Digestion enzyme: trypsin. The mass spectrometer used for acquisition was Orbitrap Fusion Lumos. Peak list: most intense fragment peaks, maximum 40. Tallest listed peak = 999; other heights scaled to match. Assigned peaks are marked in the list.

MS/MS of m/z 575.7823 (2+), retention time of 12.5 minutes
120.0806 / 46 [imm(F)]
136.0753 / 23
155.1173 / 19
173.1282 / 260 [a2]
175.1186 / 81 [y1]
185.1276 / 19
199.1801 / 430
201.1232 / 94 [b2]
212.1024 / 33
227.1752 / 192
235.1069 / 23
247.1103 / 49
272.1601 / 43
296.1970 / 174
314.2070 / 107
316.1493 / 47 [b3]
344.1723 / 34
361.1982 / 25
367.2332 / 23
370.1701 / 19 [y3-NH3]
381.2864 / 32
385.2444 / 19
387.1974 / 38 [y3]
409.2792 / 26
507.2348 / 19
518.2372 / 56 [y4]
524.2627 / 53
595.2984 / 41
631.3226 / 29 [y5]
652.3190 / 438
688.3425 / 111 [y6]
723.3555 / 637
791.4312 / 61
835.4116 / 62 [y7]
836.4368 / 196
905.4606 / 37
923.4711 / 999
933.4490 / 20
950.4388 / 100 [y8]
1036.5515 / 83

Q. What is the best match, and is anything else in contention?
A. SLDFGIMPDR
Certainty: very strong
Runners-up: nothing close

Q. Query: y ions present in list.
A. y1, y3, y4, y5, y6, y7 and y8.